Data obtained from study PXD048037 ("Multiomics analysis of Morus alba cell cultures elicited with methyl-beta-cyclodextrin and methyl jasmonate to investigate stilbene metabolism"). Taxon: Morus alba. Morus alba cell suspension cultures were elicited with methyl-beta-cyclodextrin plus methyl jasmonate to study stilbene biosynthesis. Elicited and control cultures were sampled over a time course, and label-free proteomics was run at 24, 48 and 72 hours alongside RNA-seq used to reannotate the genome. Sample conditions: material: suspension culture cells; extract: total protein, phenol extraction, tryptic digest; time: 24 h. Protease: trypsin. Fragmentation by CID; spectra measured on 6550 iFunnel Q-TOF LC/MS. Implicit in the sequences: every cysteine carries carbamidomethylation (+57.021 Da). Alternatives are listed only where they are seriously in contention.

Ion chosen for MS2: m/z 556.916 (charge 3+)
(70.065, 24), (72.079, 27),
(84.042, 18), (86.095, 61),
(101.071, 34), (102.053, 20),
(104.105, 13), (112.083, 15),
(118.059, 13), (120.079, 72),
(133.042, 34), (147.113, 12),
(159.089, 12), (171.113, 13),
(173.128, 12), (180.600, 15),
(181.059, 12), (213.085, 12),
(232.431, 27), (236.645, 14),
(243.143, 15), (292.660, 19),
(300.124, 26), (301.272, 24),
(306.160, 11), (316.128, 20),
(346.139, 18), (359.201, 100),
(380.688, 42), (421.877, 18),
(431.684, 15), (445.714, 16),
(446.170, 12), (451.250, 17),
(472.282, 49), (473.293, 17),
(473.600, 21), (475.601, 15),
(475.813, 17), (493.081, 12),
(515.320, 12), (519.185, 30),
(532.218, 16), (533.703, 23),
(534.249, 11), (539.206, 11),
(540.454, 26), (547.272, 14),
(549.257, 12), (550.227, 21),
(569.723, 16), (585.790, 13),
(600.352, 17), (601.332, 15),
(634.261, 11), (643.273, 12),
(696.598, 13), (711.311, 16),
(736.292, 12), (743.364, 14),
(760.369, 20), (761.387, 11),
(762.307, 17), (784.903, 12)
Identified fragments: 359.201 is y3 +PSR; 472.282 is y4 +L; 236.645 is y4^2+; 760.369 is y6 +CQ; 380.688 is y6^2+; 550.227 is b4; 346.139 is b3-H2O; 532.218 is b4-H2O; 762.307 is b6-H2O; 102.053 is a1; 519.185 is int. TECQ; 70.065 is imm P; 86.095 is imm L/I; 101.071 is imm Q; 120.079 is imm F; 133.042 is imm C(cam); 159.089 is imm W
First choice: ESFWETECQLPSR
Confidence in the match: very likely
Matched intensity: 44%; Cleavages seen: 4 of 12; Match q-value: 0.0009; Order not shown by the fragments: E1-W4, E5-E7, C8-Q9, P11-R13